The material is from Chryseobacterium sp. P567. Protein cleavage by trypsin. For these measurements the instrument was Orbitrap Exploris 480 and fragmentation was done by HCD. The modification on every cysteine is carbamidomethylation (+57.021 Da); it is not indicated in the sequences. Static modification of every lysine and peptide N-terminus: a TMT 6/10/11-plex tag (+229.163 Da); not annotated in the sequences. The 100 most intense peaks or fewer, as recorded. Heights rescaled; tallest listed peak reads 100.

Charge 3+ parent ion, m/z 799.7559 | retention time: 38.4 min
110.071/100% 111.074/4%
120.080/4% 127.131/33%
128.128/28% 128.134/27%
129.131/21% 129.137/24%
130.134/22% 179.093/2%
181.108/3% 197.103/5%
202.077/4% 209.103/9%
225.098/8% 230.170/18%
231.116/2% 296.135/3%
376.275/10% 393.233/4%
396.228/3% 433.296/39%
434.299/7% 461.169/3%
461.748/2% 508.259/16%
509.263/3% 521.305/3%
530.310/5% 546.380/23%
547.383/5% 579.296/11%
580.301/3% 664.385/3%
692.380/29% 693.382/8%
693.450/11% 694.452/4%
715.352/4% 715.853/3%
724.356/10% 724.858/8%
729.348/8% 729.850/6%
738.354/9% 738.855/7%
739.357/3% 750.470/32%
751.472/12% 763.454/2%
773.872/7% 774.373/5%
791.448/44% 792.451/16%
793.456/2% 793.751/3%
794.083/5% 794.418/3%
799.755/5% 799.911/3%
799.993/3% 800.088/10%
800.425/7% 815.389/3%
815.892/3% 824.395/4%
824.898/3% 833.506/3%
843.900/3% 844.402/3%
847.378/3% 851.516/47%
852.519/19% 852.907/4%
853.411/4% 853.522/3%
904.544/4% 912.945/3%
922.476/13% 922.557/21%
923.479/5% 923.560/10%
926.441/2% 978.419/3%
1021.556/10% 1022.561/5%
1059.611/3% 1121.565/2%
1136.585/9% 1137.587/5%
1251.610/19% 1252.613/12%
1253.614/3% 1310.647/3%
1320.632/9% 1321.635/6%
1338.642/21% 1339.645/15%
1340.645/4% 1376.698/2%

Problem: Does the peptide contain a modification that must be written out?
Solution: No, none to report.

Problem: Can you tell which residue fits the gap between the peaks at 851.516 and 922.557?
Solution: The interval measures 71.041 and matches alanine (A), residue mass 71.037.

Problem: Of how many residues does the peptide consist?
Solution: 18 residues.

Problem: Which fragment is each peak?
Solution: 110.071 [imm(H)], 851.516 [y6], 791.448 [b5], 433.296 [y2], 127.131 [reporter ion], 750.470 [y5], 692.380 [b4], 128.128 [reporter ion], 128.134 [reporter ion], 129.137 [reporter ion], 546.380 [y3], 130.134 [reporter ion], 922.557 [y7], 1338.642 [b10], 129.131 [reporter ion], 852.519 [y6 13C], 1251.610 [b9], 230.170 [whole tag], 792.451 [b5 13C], 508.259 [b2], 1339.645 [b10 13C], 751.472 [y5 13C], 1252.613 [b9 13C], 579.296 [b3], 693.450 [y4], 376.275 [y1], 800.088 [parent³⁺ 13C], 1021.556 [b7], 923.560 [y7 13C], 209.103 [internal-HA], 1320.632 [b10-H2O], 1136.585 [b8], 738.354 [b11²⁺], 693.382 [b4 13C], 225.098 [internal-SH], 729.348 [b11-H2O²⁺], 773.872 [b12²⁺], 434.299 [y2 13C], 738.855 [b11²⁺ 13C], 800.425 [parent³⁺ 13C2], 1321.635 [b10-H2O 13C], 729.850 [b11-H2O²⁺ 13C], 774.373 [b12²⁺ 13C], 197.103 [internal-SH-CO], 1137.587 [b8 13C], 547.383 [y3 13C], 799.755 [parent³⁺], 1022.561 [b7 13C], 530.310 [y8²⁺], 794.083 [parent-NH3³⁺], 120.080 [imm(F)], 111.074 [imm(H) 13C], 853.411 [b14²⁺ 13C], 393.233 [b1], 1340.645 [b10 13C2], 904.544 [y7-H2O], 694.452 [y4 13C], 824.395 [b13²⁺], 852.907 [b14²⁺], 794.418 [parent-NH3³⁺ 13C], 296.135 [internal-SHA], 664.385 [a4], 1059.611 [y8], 833.506 [y6-H2O], 181.108 [internal-HA-CO], 815.389 [b13-H2O²⁺], 1253.614 [b9 13C2], 815.892 [b13-H2O²⁺ 13C], 843.900 [b14-H2O²⁺], 521.305 [y8-H2O²⁺], 824.898 [b13²⁺ 13C], 461.169 [internal-MVDD], 580.301 [b3 13C], 844.402 [b14-H2O²⁺ 13C], 509.263 [b2 13C], 793.751 [parent-H2O³⁺], 853.522 [y6 13C2], 1310.647 [a10], 739.357 [b11²⁺ 13C2], 763.454 [a5], 1376.698 [y11], 926.441 [b15²⁺], 793.456 [b5 13C2], 231.116 [internal-VM]

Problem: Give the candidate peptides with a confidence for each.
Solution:
1. YDALVMVDDSHATGFIGK (99%)

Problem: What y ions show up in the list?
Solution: y1, y2, y3, y4, y5, y6, y7, y8 and y11.

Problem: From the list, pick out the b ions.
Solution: b1, b2, b3, b4, b5, b7, b8, b9, b10, b11, b12, b13, b14 and b15.

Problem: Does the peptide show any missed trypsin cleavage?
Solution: There are none.